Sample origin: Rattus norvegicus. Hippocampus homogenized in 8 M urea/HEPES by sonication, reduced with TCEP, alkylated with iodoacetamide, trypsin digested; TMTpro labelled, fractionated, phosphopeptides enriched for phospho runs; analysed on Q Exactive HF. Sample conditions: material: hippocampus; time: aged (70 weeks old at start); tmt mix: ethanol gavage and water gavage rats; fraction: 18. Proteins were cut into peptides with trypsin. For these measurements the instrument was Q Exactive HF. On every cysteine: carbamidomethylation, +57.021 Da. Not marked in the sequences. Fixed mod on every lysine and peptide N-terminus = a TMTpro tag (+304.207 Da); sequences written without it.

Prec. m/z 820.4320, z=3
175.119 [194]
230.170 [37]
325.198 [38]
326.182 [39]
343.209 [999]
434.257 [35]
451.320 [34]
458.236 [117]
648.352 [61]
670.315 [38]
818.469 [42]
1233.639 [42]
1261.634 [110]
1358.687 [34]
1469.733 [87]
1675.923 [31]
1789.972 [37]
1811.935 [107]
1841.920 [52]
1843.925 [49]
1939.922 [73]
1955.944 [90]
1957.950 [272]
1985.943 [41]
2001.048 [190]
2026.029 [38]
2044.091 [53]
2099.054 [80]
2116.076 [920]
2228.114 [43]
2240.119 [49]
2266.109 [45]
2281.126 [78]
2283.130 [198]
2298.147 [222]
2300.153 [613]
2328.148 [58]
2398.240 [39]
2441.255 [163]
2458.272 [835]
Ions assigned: y1 (175.119), y3 (343.209), y4 (458.236), y6 (670.315), y12 (1811.935), y14 (2026.029), b1 (434.257), b3 (648.352), b9 (1789.972), y3-H2O (325.198), y3-NH3 (326.182), b12-H2O (2099.054)
Call: EVDEYKNFRPDDPAR
How sure: 90%
Modified residues: only the fixed ones; Chemical formula: C96[13C]14H169N25[15N]4O34; Error: +0.2 ppm; Share of listed intensity explained: 28%; Backbone bonds with an ion: 6 of 14; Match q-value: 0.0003; From protein: Dynamin-1 (Dnm1, P21575); Species: Rattus norvegicus; Order not fixed by the main ion series: V2-D3, E4-R9, P10-D11, P13-A14